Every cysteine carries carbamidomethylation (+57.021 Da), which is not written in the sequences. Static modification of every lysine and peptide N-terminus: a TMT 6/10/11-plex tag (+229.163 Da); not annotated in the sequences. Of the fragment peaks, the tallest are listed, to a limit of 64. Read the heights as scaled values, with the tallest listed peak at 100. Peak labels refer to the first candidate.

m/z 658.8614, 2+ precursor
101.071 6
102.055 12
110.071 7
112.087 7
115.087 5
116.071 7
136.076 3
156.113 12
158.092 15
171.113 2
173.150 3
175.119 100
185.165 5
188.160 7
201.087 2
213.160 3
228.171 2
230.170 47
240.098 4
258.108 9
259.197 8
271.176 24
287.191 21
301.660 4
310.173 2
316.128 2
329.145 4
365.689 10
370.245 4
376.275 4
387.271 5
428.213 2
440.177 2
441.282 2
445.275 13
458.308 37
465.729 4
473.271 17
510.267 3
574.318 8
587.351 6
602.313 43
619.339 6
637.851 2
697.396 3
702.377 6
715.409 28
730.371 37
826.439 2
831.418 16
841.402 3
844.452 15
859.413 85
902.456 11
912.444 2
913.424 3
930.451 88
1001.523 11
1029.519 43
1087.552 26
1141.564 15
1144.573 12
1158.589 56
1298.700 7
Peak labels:
175.119,y1
930.451,b6
859.413,b5
230.170,cleaved tag
602.313,b3
1029.519,b7
458.308,y4
730.371,b4
715.409,y6
271.176,y2-NH3
287.191,b1
473.271,b2
831.418,a5
158.092,y1-NH3
844.452,y7
445.275,a2
102.055,imm(E)
1001.523,a7
902.456,a6
258.108,EQ internal
574.318,a3
259.197,a1
112.087,imm(R-NH3)
587.351,y5
702.377,a4
101.071,imm(Q)
387.271,y3
185.165,VL-CO internal
329.145,QEA internal
370.245,y3-NH3
240.098,EQ-H2O internal
841.402,b5-H2O
213.160,VL internal
913.424,b6-NH3
697.396,y6-H2O
826.439,y7-H2O
201.087,EA internal
316.128,WE internal
441.282,y4-NH3
171.113,AV internal
912.444,b6-H2O
428.213,QEAV internal
First choice: GWEQEAVLR
Reliability: near certain
Modified residues: only the fixed ones
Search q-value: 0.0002
Species: Staphylococcus aureus
Stretches of unproven order: none

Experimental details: Taxon: Staphylococcus aureus. Conditions of this sample: tmt mix: ticagrelor doses and temperatures (2D thermal proteome profiling). Enzyme used for proteolysis: trypsin. Instrument = Q Exactive.